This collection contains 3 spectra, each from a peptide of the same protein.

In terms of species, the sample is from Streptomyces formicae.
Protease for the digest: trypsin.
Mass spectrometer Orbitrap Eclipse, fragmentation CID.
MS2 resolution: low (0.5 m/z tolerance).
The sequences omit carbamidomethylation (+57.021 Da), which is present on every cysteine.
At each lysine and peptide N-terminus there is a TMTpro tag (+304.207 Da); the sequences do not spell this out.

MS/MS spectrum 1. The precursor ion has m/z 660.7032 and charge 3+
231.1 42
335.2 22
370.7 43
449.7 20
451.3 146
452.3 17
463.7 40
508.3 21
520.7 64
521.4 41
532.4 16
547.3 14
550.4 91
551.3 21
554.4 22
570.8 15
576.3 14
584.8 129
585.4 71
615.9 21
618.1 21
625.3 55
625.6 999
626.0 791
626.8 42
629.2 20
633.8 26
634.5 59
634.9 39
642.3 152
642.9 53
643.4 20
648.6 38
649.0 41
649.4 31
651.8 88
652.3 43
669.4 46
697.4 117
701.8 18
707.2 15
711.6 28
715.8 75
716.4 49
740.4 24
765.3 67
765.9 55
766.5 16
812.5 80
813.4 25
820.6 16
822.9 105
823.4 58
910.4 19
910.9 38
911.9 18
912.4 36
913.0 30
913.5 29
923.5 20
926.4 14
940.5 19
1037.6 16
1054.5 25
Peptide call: QVHAWNQDFVK
Match confidence: very high
Fragment assignments: {"b3++": 335.2, "b4++": 370.7, "y1": 451.3, "y1 13C": 452.3, "b5++": 463.7, "b6++": 520.7, "y2": 550.4, "y2 13C": 551.3, "b7++": 584.8, "b8++": 642.3, "b3": 669.4, "y3": 697.4, "b4": 740.4, "y4": 812.5, "y4 13C": 813.4, "y5": 940.5, "y6": 1054.5}

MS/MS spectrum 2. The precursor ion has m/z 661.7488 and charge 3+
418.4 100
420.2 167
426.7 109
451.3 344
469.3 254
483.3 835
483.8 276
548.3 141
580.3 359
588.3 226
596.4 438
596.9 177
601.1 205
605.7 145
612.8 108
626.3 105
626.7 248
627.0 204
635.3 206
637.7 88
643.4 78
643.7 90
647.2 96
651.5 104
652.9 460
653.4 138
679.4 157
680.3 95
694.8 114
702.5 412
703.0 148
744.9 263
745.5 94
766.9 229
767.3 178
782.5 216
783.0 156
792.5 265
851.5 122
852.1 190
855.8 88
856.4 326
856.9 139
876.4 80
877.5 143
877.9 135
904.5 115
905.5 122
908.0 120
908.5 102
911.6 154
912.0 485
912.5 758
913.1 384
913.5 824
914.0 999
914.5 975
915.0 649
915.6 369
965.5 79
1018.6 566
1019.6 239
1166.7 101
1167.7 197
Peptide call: DKLPELVEK
Match confidence: very high
Fragment assignments: {"b1": 420.2, "y1": 451.3, "b3++": 483.3, "y2": 580.3, "b5++": 596.4, "b6++": 652.9, "y3": 679.4, "b7++": 702.5, "b8++": 766.9, "y8++": 782.5, "y4": 792.5, "b3": 965.5, "y6": 1018.6, "y6 13C": 1019.6}

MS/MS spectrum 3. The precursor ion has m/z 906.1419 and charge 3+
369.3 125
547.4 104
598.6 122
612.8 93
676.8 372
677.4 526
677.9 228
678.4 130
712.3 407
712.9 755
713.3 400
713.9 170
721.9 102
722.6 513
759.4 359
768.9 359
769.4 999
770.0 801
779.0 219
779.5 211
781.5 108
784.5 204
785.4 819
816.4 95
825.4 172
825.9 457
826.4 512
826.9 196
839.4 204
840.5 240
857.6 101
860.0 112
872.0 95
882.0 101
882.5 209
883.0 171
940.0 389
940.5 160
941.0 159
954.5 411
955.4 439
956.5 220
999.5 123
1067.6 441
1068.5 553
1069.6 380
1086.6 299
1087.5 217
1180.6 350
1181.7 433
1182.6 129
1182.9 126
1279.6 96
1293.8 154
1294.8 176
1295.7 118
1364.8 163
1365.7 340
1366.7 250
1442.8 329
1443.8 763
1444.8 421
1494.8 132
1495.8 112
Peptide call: TVEFFASHEALLLDYESALTR
Match confidence: very high
Fragment assignments: {"y5": 547.4, "b9++": 676.8, "b10++": 712.3, "b11++": 768.9, "b4": 781.5, "y14++ or b12-H2O++": 816.4, "b12++": 825.9, "y7": 839.4, "b13++": 882.5, "b14++": 940.0, "y8": 954.5, "b6": 999.5, "y9": 1067.6, "b7-H2O": 1068.5, "b7-H2O 13C": 1069.6, "b7": 1086.6, "b7 13C": 1087.5, "y10": 1180.6, "y11": 1293.8, "y12": 1364.8}

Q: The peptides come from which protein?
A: Phospho-2-dehydro-3-deoxyheptonate aldolase (KY5_2099c, A0A291Q6K7).

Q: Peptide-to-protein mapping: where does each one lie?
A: QVHAWNQDFVK (221-231), TVEFFASHEALLLDYESALTR (265-285), DKLPELVEK (367-375).

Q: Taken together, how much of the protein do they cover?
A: Sequence coverage: 41/485 residues, 8%.